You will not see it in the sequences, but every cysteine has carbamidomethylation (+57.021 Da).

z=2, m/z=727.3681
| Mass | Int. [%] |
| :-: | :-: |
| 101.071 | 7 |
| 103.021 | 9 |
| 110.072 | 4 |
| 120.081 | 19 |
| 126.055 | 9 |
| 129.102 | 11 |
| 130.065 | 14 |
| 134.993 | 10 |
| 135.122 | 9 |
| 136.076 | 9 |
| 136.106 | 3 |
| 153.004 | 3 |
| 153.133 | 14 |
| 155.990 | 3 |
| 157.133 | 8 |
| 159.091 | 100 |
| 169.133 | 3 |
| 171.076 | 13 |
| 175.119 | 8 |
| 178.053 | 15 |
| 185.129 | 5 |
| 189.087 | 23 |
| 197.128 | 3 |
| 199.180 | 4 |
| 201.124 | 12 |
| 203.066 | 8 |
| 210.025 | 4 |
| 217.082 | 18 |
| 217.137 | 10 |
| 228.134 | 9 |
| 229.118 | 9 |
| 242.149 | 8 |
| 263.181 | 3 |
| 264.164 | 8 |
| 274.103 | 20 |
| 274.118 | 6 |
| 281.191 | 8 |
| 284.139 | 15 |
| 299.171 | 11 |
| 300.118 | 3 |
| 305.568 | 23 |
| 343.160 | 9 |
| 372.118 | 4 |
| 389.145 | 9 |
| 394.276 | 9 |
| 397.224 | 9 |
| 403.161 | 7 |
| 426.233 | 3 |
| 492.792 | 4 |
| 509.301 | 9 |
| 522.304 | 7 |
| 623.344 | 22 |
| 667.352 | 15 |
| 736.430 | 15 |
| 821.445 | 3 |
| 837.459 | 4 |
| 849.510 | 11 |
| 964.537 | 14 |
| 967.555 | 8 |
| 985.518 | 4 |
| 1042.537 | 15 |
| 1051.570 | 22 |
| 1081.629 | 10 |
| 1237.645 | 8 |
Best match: SEWSDLLNDLQK(+6) (very high, 99%)
Mods: a heavy SILAC label on K12 | Calculated monoisotopic mass: 1452.7192 Da | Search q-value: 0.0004 | Taxon: Mus musculus | Neutral mass: 1452.722 Da
Fragment matches: 101.07 = immonium Q, 135.12 = y1-H2O, 136.11 = y1-NH3, 153.13 = y1, 159.09 = immonium W, 189.09 = a2, 201.12 = internal DL-CO, 203.07 = internal SD, 217.08 = b2, 228.13 = internal LN, 229.12 = internal DL, 242.15 = internal LQ, 263.18 = y2-H2O, 264.16 = y2-NH3, 274.12 = internal WS, 281.19 = y2, 343.16 = internal LND, 389.15 = internal WSD, 394.28 = y3, 403.16 = b3, 509.30 = y4, 623.34 = y5, 736.43 = y6, 849.51 = y7, 964.54 = y8, 1051.57 = y9, 1237.65 = y10

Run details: The sample analysed here came from Mus musculus. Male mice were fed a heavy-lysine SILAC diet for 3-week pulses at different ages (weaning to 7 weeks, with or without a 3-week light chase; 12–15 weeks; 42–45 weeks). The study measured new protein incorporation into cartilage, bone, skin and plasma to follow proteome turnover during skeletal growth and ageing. Protease for the digest: trypsin. The fragmentation method was HCD.